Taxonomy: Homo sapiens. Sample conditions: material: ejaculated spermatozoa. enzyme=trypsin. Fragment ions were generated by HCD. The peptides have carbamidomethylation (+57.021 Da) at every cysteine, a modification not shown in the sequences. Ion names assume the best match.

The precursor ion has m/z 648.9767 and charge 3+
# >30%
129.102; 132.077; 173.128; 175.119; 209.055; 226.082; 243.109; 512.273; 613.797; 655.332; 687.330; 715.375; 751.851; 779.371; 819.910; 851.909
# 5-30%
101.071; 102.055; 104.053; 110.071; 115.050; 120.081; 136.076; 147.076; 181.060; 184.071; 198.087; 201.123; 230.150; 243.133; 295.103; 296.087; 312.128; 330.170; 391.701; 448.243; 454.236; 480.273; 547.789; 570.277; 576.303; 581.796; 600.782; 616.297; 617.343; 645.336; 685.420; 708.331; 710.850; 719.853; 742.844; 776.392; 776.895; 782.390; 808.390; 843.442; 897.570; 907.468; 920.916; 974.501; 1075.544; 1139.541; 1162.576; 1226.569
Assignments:
m/z 101.071: imm(Q)
m/z 102.055: imm(E)
m/z 104.053: imm(M)
m/z 120.081: imm(F)
m/z 175.119: y1
m/z 226.082: b2-NH3
m/z 243.109: b2
m/z 312.128: b3-H2O
m/z 454.236: y7²⁺
m/z 570.277: y9²⁺
m/z 581.796: y10-CH4SO²⁺
m/z 613.797: y10²⁺
m/z 655.332: y11-CH4SO²⁺
m/z 687.330: y11²⁺
m/z 708.331: y5
m/z 715.375: y6-CH4SO
m/z 719.853: y12-CH4SO²⁺
m/z 742.844: y12-H2O²⁺
m/z 751.851: y12²⁺
m/z 776.392: y13-CH4SO²⁺
m/z 776.895: y13-CH4SO²⁺+i
m/z 779.371: y6
m/z 808.390: y13²⁺
m/z 819.910: y14-CH4SO²⁺
m/z 851.909: y14²⁺
m/z 907.468: y7
m/z 974.501: y8-CH4SO
m/z 1139.541: y9
m/z 1226.569: y10
Sequence: NQSLEFSTMKAEM(+15.99)KER
Confidence: firm, 99%
Alternative assignments: n/a
Modified residues: oxidation on M13 | Chemical formula: C80H133N23O29S2 | Calculated mass: 1943.9081 Da | Backbone bonds with an ion: 10 of 15 | Residues the ladder does not order: N1-Q2, T8-M9, E12-E15